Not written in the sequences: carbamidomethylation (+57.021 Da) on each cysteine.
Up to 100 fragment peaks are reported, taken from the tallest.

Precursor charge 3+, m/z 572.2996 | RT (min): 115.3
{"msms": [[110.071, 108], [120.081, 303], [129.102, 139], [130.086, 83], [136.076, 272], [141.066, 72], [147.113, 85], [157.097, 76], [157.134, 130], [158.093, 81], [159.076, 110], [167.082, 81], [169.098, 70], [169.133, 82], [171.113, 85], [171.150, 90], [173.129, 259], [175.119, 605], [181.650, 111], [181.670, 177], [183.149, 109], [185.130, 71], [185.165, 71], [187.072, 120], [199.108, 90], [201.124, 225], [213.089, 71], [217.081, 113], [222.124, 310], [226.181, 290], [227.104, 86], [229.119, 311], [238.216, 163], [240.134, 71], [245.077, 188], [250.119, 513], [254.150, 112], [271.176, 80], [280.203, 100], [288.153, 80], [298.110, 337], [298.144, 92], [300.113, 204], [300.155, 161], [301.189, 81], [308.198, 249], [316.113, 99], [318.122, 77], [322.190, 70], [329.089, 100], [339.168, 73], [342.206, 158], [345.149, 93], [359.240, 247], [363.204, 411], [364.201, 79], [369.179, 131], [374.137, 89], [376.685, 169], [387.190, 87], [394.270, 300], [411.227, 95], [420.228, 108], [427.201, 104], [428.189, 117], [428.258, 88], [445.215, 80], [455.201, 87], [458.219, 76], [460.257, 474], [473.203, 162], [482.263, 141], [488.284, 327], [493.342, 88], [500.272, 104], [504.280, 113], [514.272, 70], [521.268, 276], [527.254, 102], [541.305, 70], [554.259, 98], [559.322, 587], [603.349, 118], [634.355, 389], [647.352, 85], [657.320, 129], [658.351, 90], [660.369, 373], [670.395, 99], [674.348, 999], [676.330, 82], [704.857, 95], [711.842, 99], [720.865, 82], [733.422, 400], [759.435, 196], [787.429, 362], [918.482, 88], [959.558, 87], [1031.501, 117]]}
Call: IDLASLADELDAEALR (99%)
Modified residues: none | Calculated mass: 1713.8785 Da | Bonds covered: 10 of 15 | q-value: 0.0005 | Protein's organism: Mycobacterium tuberculosis | Measured neutral mass: 1713.877 Da | Order taken from the database: I1-D2, A4-S5, L6-A7, D8-E9, A14-L15
Peak identities: y(1) at 175.119 | y(3) at 359.240 | y(4) at 488.284 | y(5) at 559.322 | y(6) at 674.348 | y(7) at 787.429 | y(9) at 1031.501 | b(2) at 229.119 | b(3) at 342.206 | b(5) at 500.272 | y(1)-17 at 158.093 | y(2)-17 at 271.176 | y(5)-18 at 541.305 | y(6)-17 at 657.320 | b(5)-18 at 482.263 | a(2) at 201.124 | int. DLA at 300.155 | int. ADE at 316.113 | int. DLAS at 387.190
Probable second peptide in the scan: TGSLTAINSLVGVLTDR (3+), giving b(2) at 159.076 | y(4) at 504.280 | y(5) at 603.349 | y(6) at 660.369 | y(7) at 759.435 | y(9) at 959.558

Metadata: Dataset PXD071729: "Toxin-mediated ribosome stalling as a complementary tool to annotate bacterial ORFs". Sample source (organism): Mycobacterium tuberculosis H37Rv. Enzymatic digestion was performed using trypsin. The instrument was Orbitrap Eclipse.